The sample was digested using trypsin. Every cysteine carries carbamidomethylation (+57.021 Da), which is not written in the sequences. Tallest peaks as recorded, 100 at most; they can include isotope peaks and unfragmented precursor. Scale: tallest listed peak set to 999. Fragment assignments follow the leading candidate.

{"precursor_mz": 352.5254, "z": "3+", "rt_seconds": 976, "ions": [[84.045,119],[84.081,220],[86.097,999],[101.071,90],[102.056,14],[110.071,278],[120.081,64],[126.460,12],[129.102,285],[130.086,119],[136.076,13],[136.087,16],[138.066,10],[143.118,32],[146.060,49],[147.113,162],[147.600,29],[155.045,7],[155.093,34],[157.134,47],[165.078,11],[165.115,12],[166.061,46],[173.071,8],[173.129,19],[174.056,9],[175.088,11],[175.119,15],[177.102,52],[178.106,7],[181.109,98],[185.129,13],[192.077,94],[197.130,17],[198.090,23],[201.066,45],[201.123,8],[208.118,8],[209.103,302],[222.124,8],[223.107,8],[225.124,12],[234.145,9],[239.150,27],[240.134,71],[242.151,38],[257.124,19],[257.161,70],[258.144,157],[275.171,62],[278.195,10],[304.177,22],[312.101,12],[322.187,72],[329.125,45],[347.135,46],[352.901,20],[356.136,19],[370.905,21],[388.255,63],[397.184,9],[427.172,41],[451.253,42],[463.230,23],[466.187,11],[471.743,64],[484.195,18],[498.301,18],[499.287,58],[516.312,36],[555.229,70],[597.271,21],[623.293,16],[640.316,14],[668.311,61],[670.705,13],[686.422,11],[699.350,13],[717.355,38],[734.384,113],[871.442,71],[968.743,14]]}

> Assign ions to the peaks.
86.097 = imm L/I, 209.103 = internal-AH, 129.102 = y(1)-H2O, 110.071 = imm H, 84.081 = imm K-NH3, 147.113 = y(1), 258.144 = y(2)-NH3, 84.045 = imm Q-NH3, 130.086 = y(1)-NH3, 734.384 = y(5), 181.109 = internal-AH-CO, 101.071 = imm Q, 322.187 = b(3), 871.442 = y(6), 257.161 = y(2)-H2O, 555.229 = internal-AHW(diox)Q, 471.743 = y(7)++, 388.255 = y(3), 275.171 = y(2), 668.311 = b(5), 499.287 = y(4)-NH3, 157.134 = a(2), 347.135 = internal-W(diox)Q, 427.172 = internal-AHW(diox), 242.151 = internal-QI, 717.355 = y(5)-NH3, 516.312 = y(4), 463.230 = y(7)-NH3++, 304.177 = b(3)-H2O, 356.136 = internal-HW(diox), 498.301 = y(4)-H2O, 484.195 = internal-HW(diox)Q, 640.316 = a(5), 185.129 = b(2)

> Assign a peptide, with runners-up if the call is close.
LAHW(diox)QIQK
Estimated confidence: 90%